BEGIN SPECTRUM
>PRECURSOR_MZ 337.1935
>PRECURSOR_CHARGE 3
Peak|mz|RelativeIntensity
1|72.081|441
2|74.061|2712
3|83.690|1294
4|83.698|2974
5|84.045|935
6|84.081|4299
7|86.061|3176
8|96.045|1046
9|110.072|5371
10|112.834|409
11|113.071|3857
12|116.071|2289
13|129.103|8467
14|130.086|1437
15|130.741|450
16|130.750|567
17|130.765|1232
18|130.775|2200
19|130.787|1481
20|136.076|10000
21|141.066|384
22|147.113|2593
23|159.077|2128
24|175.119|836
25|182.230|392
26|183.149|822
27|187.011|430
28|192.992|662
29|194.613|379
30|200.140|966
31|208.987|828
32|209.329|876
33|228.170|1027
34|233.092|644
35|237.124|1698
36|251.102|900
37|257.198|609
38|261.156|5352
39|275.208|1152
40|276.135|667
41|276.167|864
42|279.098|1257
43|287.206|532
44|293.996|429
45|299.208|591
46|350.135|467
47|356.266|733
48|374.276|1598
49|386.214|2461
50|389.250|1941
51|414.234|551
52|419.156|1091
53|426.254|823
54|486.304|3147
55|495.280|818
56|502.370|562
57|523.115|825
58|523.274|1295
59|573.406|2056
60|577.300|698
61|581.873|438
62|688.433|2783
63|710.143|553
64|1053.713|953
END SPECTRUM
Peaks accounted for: 147.113 = y1, 74.061 = y1^2, 275.208 = y2, 374.276 = y3, 502.370 = y4, 573.406 = y5, 287.206 = y5^2, 688.433 = y6, 426.254 = y7^2, 159.077 = b2, 129.103 = y1-H2O, 130.086 = y1-NH3, 257.198 = y2-H2O, 356.266 = y3-H2O, 141.066 = b2-H2O, 419.156 = b4-H2O, 299.208 = internal AKV, 350.135 = internal YDA, 414.234 = internal DAKV, 72.081 = imm V, 84.081 = imm K-NH3, 136.076 = imm Y
Possible identities:
1. GTYDAKVKK | confident, 99%
PTMs: none | Molecular formula: C45H76N12O14 | Error: -1.7 ppm | Bonds covered: 7 of 8 | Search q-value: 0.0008 | Protein: Tubulin polymerization-promoting protein family member 3 (TPPP3, Q9BW30) | Protein positions: 168-176 | Species: Homo sapiens | Observed mass: 1008.559 Da | Residues the ladder does not order: G1-T2

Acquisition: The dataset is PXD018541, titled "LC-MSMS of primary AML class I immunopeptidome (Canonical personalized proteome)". The sample originates from Homo sapiens. Sample conditions: material: leukemic blasts; clinical group: acute myeloid leukemia; extract: MHC class I peptides. Take into account that no protease digestion was applied to these peptides. The measurements were made on Q Exactive HF.